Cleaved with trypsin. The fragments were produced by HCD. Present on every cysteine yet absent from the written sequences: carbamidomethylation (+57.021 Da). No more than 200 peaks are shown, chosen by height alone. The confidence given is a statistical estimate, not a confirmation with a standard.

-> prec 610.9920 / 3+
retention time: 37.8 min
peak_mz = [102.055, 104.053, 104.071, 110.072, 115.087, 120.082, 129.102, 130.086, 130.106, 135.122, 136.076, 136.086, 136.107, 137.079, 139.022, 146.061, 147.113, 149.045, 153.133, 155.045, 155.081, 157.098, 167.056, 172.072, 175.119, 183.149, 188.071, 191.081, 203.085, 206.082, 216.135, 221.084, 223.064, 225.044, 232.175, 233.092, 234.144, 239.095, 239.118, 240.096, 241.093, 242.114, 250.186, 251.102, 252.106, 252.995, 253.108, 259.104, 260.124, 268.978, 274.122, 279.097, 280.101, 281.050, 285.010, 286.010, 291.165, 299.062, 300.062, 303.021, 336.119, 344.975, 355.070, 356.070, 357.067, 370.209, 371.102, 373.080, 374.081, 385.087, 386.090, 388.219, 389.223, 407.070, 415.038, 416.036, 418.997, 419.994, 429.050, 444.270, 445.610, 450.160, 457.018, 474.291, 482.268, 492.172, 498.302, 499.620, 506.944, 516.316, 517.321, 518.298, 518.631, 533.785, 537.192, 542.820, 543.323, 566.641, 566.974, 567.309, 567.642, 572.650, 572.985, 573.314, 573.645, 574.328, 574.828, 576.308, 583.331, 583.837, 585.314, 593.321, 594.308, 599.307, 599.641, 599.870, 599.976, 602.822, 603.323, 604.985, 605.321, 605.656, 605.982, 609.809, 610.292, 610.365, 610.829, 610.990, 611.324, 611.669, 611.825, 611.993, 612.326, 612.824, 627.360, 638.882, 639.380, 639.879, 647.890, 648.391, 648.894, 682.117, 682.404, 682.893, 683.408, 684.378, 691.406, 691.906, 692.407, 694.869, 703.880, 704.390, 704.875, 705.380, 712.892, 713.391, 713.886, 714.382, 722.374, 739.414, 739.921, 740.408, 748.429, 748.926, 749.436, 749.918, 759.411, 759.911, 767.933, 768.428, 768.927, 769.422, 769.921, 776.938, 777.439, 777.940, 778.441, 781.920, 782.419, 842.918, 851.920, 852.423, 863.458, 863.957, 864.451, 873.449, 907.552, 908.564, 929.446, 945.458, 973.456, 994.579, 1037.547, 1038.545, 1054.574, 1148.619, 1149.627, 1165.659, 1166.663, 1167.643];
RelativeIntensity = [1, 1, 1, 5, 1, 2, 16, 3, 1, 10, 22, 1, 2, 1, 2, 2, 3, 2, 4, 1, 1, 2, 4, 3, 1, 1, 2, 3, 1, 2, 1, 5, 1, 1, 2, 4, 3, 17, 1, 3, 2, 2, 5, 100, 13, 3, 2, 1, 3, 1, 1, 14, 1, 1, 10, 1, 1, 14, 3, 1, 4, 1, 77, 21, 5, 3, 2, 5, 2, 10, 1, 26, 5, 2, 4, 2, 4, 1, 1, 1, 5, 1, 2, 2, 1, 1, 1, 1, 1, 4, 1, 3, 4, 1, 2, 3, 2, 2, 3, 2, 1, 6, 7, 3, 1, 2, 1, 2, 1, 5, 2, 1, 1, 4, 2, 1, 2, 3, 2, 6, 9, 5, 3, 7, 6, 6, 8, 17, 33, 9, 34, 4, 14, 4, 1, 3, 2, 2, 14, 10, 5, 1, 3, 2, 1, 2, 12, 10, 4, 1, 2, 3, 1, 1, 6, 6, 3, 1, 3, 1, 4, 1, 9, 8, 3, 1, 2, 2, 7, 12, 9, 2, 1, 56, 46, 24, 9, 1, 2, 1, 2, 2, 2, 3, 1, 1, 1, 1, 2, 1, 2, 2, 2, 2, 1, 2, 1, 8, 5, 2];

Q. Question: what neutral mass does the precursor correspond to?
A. Neutral mass: 1829.954 Da; formula: (m/z − 1.00728) × 3.

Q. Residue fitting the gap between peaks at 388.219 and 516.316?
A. The interval measures 128.097 and matches lysine (K), residue mass 128.095.

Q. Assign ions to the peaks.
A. y1 +K 147.113, y2 +S 234.144, y3 +G 291.165, y4 +P 388.219, y5 +K 516.316, y8 2+ +RFK 474.291, y9 2+ +H 542.820, y11 2+ +PL 647.890, y12 2+ +S 691.406, y13 2+ +N 748.429, y14 2+ +G 776.938, y14 3+ 518.298, y15 3+ +Y 572.650, b2 +DY 279.097, b3 +G 336.119, b4 +N 450.160, b5 +S 537.192, b12 2+ 722.374, y1-H2O 129.102, y1-NH3 130.086, y2-H2O 216.135, y4-H2O 370.209, y5-H2O 498.302, y11-H2O 2+ 638.882, y12-H2O 2+ 682.404, y12-NH3 2+ 682.893, y13-H2O 2+ 739.414, y13-NH3 2+ 739.921, y14-H2O 2+ 767.933, y14-NH3 2+ 768.428, a2 251.102, prec-H2O 3+ 604.985, prec-NH3 3+ 605.321, prec 3+ 610.990, int(PG) 155.081, int(GN) 172.072, int(GNS-H2O) 241.093, int(PGS) 242.114, int(GNS) 259.104, Imm-H 110.072, Imm-F 120.082, Imm-Y 136.076, y1-H2O isotope 130.106, Imm-Y isotope 137.079, a2 isotope 252.106, a2 2nd isotope 253.108, b2 isotope 280.101, y4 isotope 389.223, y5 isotope 517.321, y14 3+ isotope 518.631, y9 2+ isotope 543.323, y15 3+ isotope 572.985, y15 3+ 2nd isotope 573.314, y15 3+ 3rd isotope 573.645, prec-NH3 3+ isotope 605.656, prec 3+ isotope 611.324, y11-H2O 2+ isotope 639.380, y11-H2O 2+ 2nd isotope 639.879, y11 2+ isotope 648.391, y11 2+ 2nd isotope 648.894, y12 2+ isotope 691.906, y12 2+ 2nd isotope 692.407, y13 2+ isotope 748.926, y14-NH3 2+ isotope 768.927, y14-NH3 2+ 2nd isotope 769.422, y14-NH3 2+ 3rd isotope 769.921, y14 2+ isotope 777.439, y14 2+ 2nd isotope 777.940, y14 2+ 3rd isotope 778.441

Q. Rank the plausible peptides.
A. DYGNSPLHRFKKPGSK (secure, 99%)